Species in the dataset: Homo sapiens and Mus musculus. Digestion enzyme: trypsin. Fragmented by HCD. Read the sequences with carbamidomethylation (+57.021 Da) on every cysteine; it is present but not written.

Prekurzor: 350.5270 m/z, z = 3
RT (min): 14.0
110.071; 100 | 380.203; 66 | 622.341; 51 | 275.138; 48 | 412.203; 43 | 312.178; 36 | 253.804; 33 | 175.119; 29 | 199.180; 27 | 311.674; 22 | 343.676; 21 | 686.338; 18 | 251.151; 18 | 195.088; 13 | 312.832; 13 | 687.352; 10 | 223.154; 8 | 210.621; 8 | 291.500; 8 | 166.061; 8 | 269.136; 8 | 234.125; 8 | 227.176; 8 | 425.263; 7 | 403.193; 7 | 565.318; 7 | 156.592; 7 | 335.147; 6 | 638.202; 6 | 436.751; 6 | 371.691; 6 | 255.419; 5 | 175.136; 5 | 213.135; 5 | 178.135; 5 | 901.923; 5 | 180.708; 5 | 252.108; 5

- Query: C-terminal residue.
  Arginine [R].

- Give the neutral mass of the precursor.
  M = (m/z − 1.00728) × 3 = 1048.559 Da.

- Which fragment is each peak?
  y1	175.119
y2	312.178
y2++	156.592
y3	425.263
y3++	213.135
y6	686.338
y6++	343.676
y7++	412.203
y7+++	275.138
y8+++	312.832
b2	227.176
y5-CH4SO	565.318
y6-CH4SO	622.341
y6-CH4SO++	311.674
y7-CH4SO++	380.203
a2	199.180
int HG	195.088
int LH-CO	223.154
int LH	251.151
int HGG	252.108
imm H	110.071

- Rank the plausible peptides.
  ILHGGM[Oxidation]IHR
ID confidence: 99%